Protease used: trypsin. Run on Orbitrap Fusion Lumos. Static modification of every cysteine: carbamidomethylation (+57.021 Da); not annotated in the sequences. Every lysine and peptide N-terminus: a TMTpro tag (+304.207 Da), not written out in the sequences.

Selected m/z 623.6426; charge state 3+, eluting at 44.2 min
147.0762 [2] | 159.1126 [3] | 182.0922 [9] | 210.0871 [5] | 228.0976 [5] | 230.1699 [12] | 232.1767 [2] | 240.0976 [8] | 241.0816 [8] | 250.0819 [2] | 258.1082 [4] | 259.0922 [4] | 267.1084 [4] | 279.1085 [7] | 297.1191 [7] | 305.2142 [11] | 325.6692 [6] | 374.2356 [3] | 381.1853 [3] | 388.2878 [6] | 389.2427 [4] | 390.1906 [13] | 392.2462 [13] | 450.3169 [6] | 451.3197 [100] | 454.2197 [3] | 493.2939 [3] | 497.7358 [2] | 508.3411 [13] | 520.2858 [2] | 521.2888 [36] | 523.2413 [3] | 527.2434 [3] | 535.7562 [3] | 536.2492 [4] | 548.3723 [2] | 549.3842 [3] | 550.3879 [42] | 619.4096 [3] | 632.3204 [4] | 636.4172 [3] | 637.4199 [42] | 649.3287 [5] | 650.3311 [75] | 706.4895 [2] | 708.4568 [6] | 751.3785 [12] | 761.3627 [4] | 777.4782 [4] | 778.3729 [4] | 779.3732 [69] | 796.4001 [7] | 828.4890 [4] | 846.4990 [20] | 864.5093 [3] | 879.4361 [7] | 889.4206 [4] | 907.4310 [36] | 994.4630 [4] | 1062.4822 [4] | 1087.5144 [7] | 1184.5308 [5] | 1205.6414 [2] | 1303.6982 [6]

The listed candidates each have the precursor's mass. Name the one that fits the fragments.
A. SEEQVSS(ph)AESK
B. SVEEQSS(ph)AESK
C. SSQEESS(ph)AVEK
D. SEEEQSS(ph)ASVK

D, i.e. SEEEQSS(ph)ASVK. b and y ions matched: 4 for A, 2 for B, 2 for C and 10 for D.

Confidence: secure
Peak assignments:
| m/z | ion |
|---|---|
| 240.0976 | int(EQ-H2O) |
| 241.0816 | int(EE-H2O) |
| 258.1082 | int(EQ) |
| 259.0922 | int(EE) |
| 305.2142 | whole tag |
| 389.2427 | y5-H3PO4(2+) |
| 392.2462 | b1 |
| 451.3197 | y1 |
| 493.2939 | a2 |
| 521.2888 | b2 |
| 550.3879 | y2 |
| 619.4096 | y3-H2O |
| 632.3204 | b3-H2O |
| 637.4199 | y3 |
| 650.3311 | b3 |
| 708.4568 | y4 |
| 751.3785 | a4 |
| 761.3627 | b4-H2O |
| 777.4782 | y5-H3PO4 |
| 779.3732 | b4 |
| 864.5093 | y6-H3PO4 |
| 879.4361 | a5 |
| 889.4206 | b5-H2O |
| 907.4310 | b5 |
| 994.4630 | b6 |